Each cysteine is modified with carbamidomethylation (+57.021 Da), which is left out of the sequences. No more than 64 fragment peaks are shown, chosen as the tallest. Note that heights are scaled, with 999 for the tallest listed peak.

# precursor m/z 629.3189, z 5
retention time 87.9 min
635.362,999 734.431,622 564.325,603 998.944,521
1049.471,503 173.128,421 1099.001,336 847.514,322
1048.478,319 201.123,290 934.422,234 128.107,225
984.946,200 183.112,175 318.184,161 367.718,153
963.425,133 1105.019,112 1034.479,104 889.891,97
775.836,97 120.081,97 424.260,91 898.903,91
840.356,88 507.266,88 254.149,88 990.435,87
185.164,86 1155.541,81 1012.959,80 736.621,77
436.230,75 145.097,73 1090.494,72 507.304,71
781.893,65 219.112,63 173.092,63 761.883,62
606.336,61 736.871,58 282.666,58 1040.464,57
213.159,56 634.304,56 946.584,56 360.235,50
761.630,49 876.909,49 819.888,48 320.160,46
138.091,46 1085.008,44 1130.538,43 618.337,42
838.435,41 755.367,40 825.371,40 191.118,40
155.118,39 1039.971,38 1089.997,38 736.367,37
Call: VTAFVPRDGCLNHIEENDEVLVAGFGRK
Chance of being right: 0.90
PTMs: only the fixed ones
Monoisotopic mass: 3141.5666 Da
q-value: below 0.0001
Protein match: Small ribosomal subunit protein uS12 (LOC113494599, A0A7E5VKI7)
Organism: Trichoplusia ni
Peak identities: y6 (635.36); y7 (734.43); y5 (564.33); a2 (173.13); b19++ (1099.00); y8 (847.51); b2 (201.12); b2-H2O (183.11); y6++ (318.18); y7++ (367.72); b18++ (1034.48); Imm-F (120.08); y8++ (424.26); b3-H2O (254.15); internal-VL-CO (185.16); internal-TA-CO (145.10); b19-NH3++ (1090.49); y4 (507.30); y14++ (781.89); internal-AF (219.11); internal-TA (173.09); y5++ (282.67); internal-VL (213.16); y9 (946.58); y3 (360.24); internal-TAF (320.16); y6-NH3 (618.34); y15++ (838.44); internal-AF-CO (191.12); b19-H2O++ (1090.00)

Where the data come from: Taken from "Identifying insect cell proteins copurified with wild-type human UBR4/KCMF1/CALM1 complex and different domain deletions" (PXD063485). The sample under study is from Trichoplusia ni. Digestion enzyme: trypsin. The instrument was Orbitrap Exploris 480, and the fragmentation method was HCD.